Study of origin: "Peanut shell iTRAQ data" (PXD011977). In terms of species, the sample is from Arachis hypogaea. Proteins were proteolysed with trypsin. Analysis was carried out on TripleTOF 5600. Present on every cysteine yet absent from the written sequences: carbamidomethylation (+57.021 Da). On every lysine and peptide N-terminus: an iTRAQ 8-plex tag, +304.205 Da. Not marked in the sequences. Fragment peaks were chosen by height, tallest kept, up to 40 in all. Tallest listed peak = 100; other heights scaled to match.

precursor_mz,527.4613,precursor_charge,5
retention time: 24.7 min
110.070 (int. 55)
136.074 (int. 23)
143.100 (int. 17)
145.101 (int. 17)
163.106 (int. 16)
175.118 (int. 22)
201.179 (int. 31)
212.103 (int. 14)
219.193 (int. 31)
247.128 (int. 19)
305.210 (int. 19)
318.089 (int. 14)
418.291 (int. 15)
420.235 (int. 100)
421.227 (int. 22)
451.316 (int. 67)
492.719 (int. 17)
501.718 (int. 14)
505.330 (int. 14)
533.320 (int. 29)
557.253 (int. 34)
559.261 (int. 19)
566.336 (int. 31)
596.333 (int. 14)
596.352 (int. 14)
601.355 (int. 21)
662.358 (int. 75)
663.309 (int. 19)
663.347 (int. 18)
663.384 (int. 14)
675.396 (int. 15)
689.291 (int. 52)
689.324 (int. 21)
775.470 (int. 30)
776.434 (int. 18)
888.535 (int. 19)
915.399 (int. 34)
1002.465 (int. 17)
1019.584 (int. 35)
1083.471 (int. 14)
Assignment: GDGEHDSVPNLSDDVLLDK
Confidence: 0.60
Assignments:
- 110.070: imm. H
- 451.316: y1
- 492.719: b7-H2O(2+)
- 501.718: b7(2+)
- 566.336: y2
- 596.333: y8-NH3(2+)
- 915.399: b6